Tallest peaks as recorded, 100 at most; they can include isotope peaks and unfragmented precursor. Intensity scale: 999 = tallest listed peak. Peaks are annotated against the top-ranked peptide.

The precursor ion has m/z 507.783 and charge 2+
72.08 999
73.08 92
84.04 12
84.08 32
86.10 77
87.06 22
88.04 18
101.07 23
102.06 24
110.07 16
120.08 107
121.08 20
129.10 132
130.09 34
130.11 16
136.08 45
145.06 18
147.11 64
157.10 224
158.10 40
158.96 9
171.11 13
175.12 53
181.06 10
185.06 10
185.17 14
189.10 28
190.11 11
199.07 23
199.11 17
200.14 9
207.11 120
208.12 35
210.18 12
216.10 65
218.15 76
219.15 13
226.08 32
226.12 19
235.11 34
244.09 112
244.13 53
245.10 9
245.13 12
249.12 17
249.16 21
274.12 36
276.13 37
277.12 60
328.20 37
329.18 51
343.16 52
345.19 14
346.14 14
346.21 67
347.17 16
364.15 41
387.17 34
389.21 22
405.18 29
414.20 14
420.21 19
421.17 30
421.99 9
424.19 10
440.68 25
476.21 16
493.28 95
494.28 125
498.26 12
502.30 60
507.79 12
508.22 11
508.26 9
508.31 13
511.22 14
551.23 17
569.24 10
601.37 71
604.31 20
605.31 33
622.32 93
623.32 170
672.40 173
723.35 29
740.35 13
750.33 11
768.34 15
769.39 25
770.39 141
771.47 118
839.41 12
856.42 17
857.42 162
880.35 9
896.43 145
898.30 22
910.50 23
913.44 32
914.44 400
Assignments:
175.12 y_1
389.21 y_3
502.30 y_4
601.37 y_5
672.40 y_6
771.47 y_7
244.09 b_2
343.16 b_3
414.20 b_4
226.08 b_2-18
87.06 a_1
216.10 a_2
72.08 Imm-V
84.04 Imm-E-18
86.10 Imm-L/I
88.04 Imm-D
102.06 Imm-E
73.08 Imm-V M+1
245.10 b_2 M+1
Candidates, best first: {"NEVAVLVDR": "confident"}
Modified residues: none
Intensity explained: 36%
Bonds covered: 6 of 8
Species: Nitrososphaera viennensis

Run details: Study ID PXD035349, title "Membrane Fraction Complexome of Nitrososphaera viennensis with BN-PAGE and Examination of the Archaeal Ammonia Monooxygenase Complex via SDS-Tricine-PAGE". Origin (species): Nitrososphaera viennensis EN76. Recorded for this sample: strain: EN76; material: membrane fraction; medium: freshwater medium with ammonium chloride and pyruvate; setting: continuous bioreactor culture; extract: n-dodecyl-beta-D-maltoside solubilised membrane proteins, gel bands. Proteins were proteolysed with trypsin. Acquired on Q Exactive HF. Fragment peaks have been charge-reduced to 1+ wherever their charge could be determined.